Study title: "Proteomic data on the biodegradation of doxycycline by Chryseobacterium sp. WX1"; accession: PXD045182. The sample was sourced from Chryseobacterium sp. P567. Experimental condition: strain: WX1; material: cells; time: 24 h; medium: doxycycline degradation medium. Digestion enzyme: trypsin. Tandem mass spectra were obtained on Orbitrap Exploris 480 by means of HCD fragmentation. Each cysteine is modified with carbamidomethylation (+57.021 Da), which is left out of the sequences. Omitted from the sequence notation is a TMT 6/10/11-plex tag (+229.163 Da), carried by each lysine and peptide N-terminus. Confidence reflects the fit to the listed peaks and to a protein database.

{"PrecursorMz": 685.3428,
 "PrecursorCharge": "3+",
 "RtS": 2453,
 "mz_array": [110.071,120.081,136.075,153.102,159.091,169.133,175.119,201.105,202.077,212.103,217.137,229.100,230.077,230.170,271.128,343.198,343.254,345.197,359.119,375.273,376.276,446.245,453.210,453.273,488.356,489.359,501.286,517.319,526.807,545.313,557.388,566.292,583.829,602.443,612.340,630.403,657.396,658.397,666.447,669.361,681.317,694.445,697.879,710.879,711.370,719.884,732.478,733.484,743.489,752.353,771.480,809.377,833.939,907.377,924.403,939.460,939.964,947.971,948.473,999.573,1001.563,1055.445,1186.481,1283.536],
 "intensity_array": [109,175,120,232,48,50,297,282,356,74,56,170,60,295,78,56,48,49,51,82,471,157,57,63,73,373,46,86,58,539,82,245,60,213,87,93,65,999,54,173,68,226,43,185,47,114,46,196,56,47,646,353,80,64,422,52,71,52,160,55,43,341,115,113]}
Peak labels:
imm(Y)	136.075
y1	175.119
PM-CO internal	201.105
PM internal	229.100
whole tag	230.170
b1	345.197
N(+0.98)GAD internal	359.119
b2	446.245
y3	453.210
a3	517.319
b3	545.313
y4	566.292
a4	630.403
b4	658.397
y5	681.317
a5	743.489
y6	752.353
b5	771.480
y7	809.377
y8-NH3	907.377
y8	924.403
b7	999.573
y9	1055.445
y10	1186.481
y11	1283.536
Best candidate: N(+0.98)TVLLPMMN(+0.98)GADIYDR (0.99)
Mods: deamidation on N1 and deamidation on N9
Elemental formula: C86[13C]4H145N20[15N]O29S2
From protein: 2-dehydropantoate 2-reductase (AOB46_21075, A0A0N0IU15)
Protein positions: 104-119